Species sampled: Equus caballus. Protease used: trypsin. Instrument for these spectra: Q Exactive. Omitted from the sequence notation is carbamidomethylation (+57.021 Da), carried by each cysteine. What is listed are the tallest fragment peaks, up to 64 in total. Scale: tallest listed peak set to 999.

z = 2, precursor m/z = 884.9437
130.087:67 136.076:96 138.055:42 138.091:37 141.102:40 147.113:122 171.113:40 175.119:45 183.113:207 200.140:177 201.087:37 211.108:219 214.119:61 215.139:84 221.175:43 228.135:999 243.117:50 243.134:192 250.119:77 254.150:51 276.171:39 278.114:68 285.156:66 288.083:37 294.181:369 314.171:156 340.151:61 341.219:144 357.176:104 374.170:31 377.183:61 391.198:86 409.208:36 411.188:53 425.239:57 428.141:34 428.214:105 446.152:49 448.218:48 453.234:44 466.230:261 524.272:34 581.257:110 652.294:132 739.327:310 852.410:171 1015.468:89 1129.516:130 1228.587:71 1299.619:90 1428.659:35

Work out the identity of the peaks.
130.087 [y1-NH3+], 136.076 [imm Y], 147.113 [y1+], 171.113 [internal AV], 200.140 [a2+], 201.087 [internal EA], 211.108 [b2-NH3+], 214.119 [internal VN], 215.139 [internal LE-CO], 228.135 [b2+], 243.134 [internal LE], 250.119 [internal NY-CO], 276.171 [y2-H2O+], 278.114 [internal NY], 285.156 [internal AVN], 288.083 [internal N[+0.9840]GD], 294.181 [y2+], 314.171 [internal LEA], 341.219 [b3+], 357.176 [internal NLE], 377.183 [internal VNY], 391.198 [y3-H2O+], 409.208 [y3+], 428.214 [internal NLEA], 448.218 [y4-H2O+], 453.234 [b4-NH3+], 466.230 [y4+], 524.272 [b5-NH3+], 581.257 [y5+], 652.294 [y6+], 739.327 [y7+], 852.410 [y8+], 1015.468 [y9+], 1129.516 [y10+], 1228.587 [y11+], 1299.619 [y12+], 1428.659 [y13+]

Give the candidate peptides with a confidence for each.
1. LNLEAVNYLSAN[+0.9840]GDFK (99%)

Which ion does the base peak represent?
The signal at m/z 228.135 is annotated b2+: the first 2 residues (LN), charge 1+.